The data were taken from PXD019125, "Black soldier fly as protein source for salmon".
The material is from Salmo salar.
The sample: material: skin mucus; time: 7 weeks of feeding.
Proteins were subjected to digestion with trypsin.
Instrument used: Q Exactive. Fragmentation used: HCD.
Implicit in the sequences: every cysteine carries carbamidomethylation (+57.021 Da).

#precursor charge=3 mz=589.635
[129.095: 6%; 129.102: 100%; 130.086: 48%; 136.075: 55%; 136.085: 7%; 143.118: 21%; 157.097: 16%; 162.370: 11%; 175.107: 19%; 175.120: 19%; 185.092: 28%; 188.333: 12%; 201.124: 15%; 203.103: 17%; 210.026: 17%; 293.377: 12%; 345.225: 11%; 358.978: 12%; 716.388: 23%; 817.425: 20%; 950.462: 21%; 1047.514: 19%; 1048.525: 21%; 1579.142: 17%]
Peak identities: 175.12 y1 +R, 345.23 y3 +GI, 716.39 y6 +SFH, 817.43 y7 +T, 1047.51 y9 +TE, 203.10 b2 +TT, 950.46 b9, 185.09 b2-H2O, 175.11 a2, 1048.53 y9 M+1
Suggested sequence: TTITTTTTETSFHGIR (confidence 90%)
PTMs: none
Theoretical neutral mass: 1765.8846 Da
Bond coverage: 6 of 15
From protein: LOW QUALITY PROTEIN: epiplakin (eppk1, A0A1S3M1G1)